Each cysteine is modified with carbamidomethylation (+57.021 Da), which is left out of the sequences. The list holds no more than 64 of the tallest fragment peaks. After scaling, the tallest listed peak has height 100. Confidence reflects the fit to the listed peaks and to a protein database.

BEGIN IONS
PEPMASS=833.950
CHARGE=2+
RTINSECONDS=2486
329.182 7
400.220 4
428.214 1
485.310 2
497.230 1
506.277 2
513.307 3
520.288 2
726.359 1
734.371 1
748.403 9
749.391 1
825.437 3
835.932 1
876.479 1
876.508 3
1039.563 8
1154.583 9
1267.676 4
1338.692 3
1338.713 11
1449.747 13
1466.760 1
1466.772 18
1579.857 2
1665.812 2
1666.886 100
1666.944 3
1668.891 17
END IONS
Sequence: SIQALDYKELTMVR
P(correct): 99%
Not ruled out: n/a
Modified residues: none; Elemental formula: C73H123N19O23S; Calculated monoisotopic mass: 1665.8760 Da; Backbone bonds with an ion: 9 of 13; Source protein: ATP-grasp domain-containing protein (D1632_06535, A0A3M7L972); Measured neutral mass: 1665.885 Da; Stretches of unproven order: E9-L10, T11-R14
Peak annotations:
1666.886 prec+
1466.772 y(12)+
1449.747 y(12)-NH3+
1338.713 y(11)+
1154.583 y(9)+
748.403 y(6)+
1039.563 y(8)+
329.182 b(3)+
1267.676 y(10)+
400.220 b(4)+
876.508 y(7)+
513.307 b(5)+
825.437 prec-NH3++
1579.857 y(13)+
520.288 y(8)++
485.310 a(5)+
506.277 y(4)+
428.214 internal QALD

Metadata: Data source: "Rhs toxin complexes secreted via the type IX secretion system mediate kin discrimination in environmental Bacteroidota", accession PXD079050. The sample analysed here came from Chryseobacterium nematophagum. Experimental condition: material: culture supernatant (secreted proteins); time: overnight culture; extract: TCA precipitation. Protein cleavage by trypsin. What were the spectra measured on? timsTOF HT.